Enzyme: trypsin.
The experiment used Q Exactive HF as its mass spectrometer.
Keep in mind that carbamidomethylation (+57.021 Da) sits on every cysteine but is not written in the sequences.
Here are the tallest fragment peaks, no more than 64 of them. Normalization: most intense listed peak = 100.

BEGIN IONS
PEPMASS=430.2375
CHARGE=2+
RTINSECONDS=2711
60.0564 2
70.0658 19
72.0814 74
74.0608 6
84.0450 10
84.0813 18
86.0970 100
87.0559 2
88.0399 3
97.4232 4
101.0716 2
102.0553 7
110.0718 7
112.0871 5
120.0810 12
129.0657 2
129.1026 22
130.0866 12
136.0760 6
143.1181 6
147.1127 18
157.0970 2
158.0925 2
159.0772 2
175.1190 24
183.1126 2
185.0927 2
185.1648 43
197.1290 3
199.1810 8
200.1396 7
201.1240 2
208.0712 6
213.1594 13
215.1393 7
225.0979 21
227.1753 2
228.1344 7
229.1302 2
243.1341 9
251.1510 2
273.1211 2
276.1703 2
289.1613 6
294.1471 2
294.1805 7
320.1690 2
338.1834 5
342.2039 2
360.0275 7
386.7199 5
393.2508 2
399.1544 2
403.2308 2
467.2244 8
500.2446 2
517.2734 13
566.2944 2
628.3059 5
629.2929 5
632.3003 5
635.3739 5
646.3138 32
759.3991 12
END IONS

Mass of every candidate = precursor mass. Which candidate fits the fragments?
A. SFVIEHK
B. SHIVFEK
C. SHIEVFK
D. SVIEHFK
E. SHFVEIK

C fits best. Ion matches (b and y): 2 for A, 5 for B, 9 for C, 4 for D and 4 for E.

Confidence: 99%
Peaks accounted for: {"y1": 147.1127, "y2": 294.1805, "y3": 393.2508, "y5": 635.3739, "y6²⁺": 386.7199, "b2": 225.0979, "b3": 338.1834, "b4": 467.2244, "b5": 566.2944, "y1-H2O": 129.1026, "y1-NH3": 130.0866, "y2-H2O": 276.1703, "b3-H2O": 320.1690, "internal IE-CO": 215.1393, "internal IE": 243.1341, "internal HI": 251.1510, "internal IEV": 342.2039, "imm(V)": 72.0814, "imm(E-H2O)": 84.0450, "imm(K-NH3)": 84.0813, "imm(L/I)": 86.0970, "imm(E)": 102.0553, "imm(H)": 110.0718, "imm(F)": 120.0810}